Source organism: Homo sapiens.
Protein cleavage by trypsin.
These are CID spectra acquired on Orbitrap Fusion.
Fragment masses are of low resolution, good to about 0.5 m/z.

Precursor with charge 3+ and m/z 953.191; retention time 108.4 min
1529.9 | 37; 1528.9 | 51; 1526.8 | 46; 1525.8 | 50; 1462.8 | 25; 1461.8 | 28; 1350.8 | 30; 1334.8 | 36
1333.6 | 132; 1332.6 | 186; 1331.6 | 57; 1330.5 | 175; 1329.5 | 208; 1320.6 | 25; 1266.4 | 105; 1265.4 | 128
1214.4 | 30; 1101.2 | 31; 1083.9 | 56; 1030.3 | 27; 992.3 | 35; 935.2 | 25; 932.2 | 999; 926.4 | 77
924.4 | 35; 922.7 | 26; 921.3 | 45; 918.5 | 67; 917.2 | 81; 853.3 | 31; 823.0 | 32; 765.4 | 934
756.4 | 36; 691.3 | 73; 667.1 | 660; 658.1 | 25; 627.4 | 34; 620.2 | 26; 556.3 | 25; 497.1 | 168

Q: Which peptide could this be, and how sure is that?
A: (+229.16)-M(+15.99)GGEAPELALDPVPQDASTK(+229.16)K(+229.16)
Probability: 0.99

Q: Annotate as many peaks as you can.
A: 497.1 -> y5^2+ | 620.2 -> b4 | 667.1 -> y8^2+ | 691.3 -> b5 | 765.4 -> y10^2+ | 917.2 -> b7 | 921.3 -> y4 | 924.4 -> b16-18^2+ | 992.3 -> y5 | 1030.3 -> b8 | 1083.9 -> y16^2+ | 1214.4 -> b10 | 1329.5 -> b11 | 1330.5 -> b11 13C | 1332.6 -> y8 | 1333.6 -> y8 13C | 1528.9 -> y10 | 1529.9 -> y10 13C